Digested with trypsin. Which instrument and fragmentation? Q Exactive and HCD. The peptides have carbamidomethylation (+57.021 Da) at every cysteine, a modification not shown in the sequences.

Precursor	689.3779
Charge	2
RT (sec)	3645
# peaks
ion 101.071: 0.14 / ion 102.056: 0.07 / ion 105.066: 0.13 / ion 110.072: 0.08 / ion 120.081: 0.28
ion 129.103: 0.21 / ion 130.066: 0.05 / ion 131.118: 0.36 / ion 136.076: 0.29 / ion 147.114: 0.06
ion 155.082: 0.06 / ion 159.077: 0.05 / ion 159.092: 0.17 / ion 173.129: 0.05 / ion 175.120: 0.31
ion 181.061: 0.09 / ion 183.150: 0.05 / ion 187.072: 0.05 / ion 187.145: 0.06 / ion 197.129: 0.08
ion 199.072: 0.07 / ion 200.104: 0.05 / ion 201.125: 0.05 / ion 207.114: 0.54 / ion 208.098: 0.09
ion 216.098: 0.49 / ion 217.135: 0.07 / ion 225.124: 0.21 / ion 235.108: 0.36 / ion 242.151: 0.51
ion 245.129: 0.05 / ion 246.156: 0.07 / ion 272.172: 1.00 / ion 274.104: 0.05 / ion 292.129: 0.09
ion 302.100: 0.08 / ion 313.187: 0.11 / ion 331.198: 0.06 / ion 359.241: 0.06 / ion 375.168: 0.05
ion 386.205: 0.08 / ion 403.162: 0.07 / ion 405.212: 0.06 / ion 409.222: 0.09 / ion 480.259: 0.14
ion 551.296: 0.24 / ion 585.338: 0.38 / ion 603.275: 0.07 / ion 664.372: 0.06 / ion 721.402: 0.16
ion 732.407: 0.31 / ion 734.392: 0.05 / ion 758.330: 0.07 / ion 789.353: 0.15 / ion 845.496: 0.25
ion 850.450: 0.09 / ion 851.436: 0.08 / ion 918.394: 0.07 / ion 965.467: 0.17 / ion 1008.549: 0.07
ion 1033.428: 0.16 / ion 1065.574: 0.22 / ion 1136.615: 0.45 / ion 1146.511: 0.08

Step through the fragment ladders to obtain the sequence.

For precursor m/z 689.3779 and charge 2+: neutral mass 1376.741 Da.

We read the y series from the C-terminus, starting from water plus a proton (19.018):
y1 175.120: +156.102 = R
y2 246.156: +71.036 = A
y3 359.241: +113.085 = L/I
y5 585.338: +226.097 = a gap that fits E + P (order open)
y6 732.407: +147.069 = F
y7 845.496: +113.089 = L/I
y8 1008.549: +163.053 = Y
y9 1065.574: +57.025 = G
y10 1136.615: +71.041 = A
Intact peptide (MH+) less the final y ion: 241.13 = a gap that fits L/I + Q (order open)

b ladder, read from the N-terminal end, beginning with a proton (1.007):
b2 242.151: +241.144 = a gap that fits L/I + Q (order open)
b3 313.187: +71.036 = A

Reading, N- to C-terminus: <241.144>AGYLF<226.097>LAR (unresolved stretches are given as masses). Read L as L or I.

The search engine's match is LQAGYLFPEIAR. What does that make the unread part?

Gap 241.144 -> LQ (241.143)
Gap 226.097 -> PE (226.095)
Its calculated mass is 1376.745 Da, and the precursor gives 1376.741.

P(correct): 99%
Fragment assignments: y1 at 175.120 | y2 at 246.156 | y3 at 359.241 | y5 at 585.338 | y6 at 732.407 | y7 at 845.496 | y8 at 1008.549 | y9 at 1065.574 | y10 at 1136.615 | b2 at 242.151 | b3 at 313.187 | b2-NH3 at 225.124 | internal AGY at 292.129 | internal AGYL at 405.212 | Imm-Q at 101.071 | Imm-E at 102.056 | Imm-F at 120.081 | Imm-Y at 136.076
Probable co-eluting peptide: SQIGVGPM(ox)QWDEGLAAYAR, 3+, precursor 689.00. Ions: b2 at 216.098 | b4 at 386.205 | y3 at 409.222 | y4 at 480.259 | y5 at 551.296 | y7 at 721.402 | y8 at 850.450 | y9 at 965.467